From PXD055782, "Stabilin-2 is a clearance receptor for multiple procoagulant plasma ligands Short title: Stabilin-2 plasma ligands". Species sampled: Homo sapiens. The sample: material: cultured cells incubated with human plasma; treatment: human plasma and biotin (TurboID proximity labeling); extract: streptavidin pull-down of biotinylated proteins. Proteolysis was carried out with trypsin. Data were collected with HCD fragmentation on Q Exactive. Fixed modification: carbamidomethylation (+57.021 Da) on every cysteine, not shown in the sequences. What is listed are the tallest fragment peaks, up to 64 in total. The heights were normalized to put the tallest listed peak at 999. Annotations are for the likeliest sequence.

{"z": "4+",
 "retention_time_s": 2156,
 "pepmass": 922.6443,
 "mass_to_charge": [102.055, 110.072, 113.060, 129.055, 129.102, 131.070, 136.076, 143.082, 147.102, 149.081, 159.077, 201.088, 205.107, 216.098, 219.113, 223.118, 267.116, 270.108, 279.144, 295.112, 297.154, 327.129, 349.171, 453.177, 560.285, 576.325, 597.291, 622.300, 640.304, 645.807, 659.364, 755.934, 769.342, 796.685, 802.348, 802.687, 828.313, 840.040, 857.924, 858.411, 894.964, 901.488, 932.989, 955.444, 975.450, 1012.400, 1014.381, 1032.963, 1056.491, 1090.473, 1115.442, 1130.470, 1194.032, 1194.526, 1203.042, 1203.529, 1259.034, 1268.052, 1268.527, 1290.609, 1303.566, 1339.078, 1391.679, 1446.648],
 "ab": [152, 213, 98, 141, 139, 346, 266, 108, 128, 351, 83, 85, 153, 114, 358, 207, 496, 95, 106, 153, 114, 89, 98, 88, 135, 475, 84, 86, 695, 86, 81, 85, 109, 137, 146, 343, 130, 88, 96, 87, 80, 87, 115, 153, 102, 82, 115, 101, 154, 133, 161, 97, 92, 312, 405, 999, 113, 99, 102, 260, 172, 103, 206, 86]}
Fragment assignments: y3 +SDK 349.171, y6 +PGH 640.304, y7 +E 769.342, y9 +SV 955.444, y10 +T 1056.491, y11++ +H 597.291, y12 +P 1290.609, y12++ 645.807, y13 +T 1391.679, y21++ 1203.042, y21+++ 802.348, b2 +YM 295.112, b4 +GT 453.177, b10 1012.400, y1-H2O 129.102, y6-H2O 622.300, y21-H2O++ 1194.032, y21-NH3++ 1194.526, y22-NH3++ 1259.034, a2 267.116, internal-GSA 216.098, immonium E 102.055, immonium H 110.072, immonium Y 136.076, y21+++ 13C 802.687
Peptide call: YMGTESQGSAAAEPEDDSFHWTPHTSVEPGHSDK, probability 0.90
PTMs: none; Chemical formula: C157H223N43O59S; Theoretical neutral mass: 3686.5492 Da; Mass error: -0.3 ppm; Bond coverage: 12 of 33; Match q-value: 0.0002; Taxon: Homo sapiens; Observed mass: 3686.548 Da; Stretches of unproven order: Y1-M2, G3-T4, E5-A10, A11-E13, P14-W21, S26-V27, P29-H31, S32-K34